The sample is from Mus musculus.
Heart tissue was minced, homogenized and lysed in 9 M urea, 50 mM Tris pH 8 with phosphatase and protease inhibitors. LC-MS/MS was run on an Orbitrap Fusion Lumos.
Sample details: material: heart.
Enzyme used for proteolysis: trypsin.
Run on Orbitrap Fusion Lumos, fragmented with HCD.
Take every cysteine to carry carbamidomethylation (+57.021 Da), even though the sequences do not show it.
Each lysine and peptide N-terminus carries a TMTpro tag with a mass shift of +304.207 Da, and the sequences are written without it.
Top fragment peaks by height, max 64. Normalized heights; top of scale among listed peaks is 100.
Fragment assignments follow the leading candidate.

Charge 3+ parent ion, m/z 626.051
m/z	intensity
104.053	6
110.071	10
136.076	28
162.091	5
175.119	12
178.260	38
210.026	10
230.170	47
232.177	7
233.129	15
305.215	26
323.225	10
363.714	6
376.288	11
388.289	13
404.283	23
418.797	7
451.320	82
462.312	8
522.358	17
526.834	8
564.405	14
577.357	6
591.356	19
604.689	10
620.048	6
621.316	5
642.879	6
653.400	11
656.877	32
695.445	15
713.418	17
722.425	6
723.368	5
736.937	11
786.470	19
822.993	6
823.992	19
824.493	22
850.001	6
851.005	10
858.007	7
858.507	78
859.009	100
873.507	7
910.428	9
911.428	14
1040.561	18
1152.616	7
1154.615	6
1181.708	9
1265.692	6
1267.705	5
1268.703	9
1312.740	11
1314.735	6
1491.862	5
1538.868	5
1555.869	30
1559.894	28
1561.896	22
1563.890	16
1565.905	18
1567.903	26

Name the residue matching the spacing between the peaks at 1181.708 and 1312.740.
A difference of 131.032 is observed; it matches methionine (M), residue mass 131.040.

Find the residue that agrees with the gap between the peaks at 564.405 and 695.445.
They sit 131.040 apart, and that matches methionine (M) (residue mass 131.040).

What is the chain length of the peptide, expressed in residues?
It contains 8 residues.

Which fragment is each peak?
451.320 -> y1+, 564.405 -> y2+, 695.445 -> y3+, 824.493 -> y4+, 1040.561 -> y6+, 736.937 -> y7++, 404.283 -> b1+, 418.797 -> b2++, 462.312 -> b3++, 526.834 -> b4++, 1181.708 -> b5+, 591.356 -> b5++, 1312.740 -> b6+, 656.877 -> b6++, 713.418 -> b7++, 376.288 -> a1+, 620.048 -> precursor-H2O+++, 104.053 -> immonium M, 305.215 -> tag ion

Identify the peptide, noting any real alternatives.
VKSEEMIK (near certain)

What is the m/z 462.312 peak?
Identity of m/z 462.312: b3++ - the first 3 residues (VKS), charge 2+.

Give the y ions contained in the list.
y1, y2, y3, y4, y6 and y7.